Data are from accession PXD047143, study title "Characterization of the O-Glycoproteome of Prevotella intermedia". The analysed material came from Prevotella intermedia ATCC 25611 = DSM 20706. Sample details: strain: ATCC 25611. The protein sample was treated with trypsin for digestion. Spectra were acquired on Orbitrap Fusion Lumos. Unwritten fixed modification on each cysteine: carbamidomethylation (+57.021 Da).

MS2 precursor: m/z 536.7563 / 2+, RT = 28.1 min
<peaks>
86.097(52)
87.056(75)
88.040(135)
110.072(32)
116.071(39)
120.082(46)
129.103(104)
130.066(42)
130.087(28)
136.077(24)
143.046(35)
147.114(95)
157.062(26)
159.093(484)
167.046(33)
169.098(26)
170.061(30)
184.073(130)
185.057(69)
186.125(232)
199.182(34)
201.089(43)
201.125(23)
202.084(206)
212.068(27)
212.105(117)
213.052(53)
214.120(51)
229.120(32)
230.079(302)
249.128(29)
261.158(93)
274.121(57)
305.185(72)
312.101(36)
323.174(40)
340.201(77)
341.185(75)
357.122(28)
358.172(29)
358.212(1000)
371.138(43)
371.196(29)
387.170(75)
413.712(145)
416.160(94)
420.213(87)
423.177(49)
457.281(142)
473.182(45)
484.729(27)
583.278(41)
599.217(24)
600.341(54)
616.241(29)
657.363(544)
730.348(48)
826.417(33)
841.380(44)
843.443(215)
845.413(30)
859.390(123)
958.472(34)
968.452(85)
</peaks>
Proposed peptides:
- NDWGE[+14.0157]VPNK (very likely)
Formula: C47H69N13O16
Calculated mass: 1071.4985 Da
Precursor error: -0.4 ppm
Backbone bonds with an ion: 8 of 8
Neutral mass: 1071.498 Da
Order not fixed by the main ion series: none
Ion assignments: a1 at 87.056 | Imm-D at 88.040 | y1-18 at 129.103 | y1-17 at 130.087 | y1 at 147.114 | Imm-W at 159.093 | int(GE[+14.0157]) at 201.089 | a2 at 202.084 | b2-18 at 212.068 | int(PN) at 212.105 | b2-17 at 213.052 | b2 at 230.079 | y2 at 261.158 | y3-18 at 340.201 | y3-17 at 341.185 | y3 at 358.212 | int(WGE[+14.0157]) at 387.170 | y7-17^2 at 413.712 | b3 at 416.160 | y4 at 457.281 | b4 at 473.182 | b5-17 at 599.217 | y5 at 600.341 | b5 at 616.241 | y6 at 657.363 | y7-17 at 826.417 | y7 at 843.443 | y8 at 958.472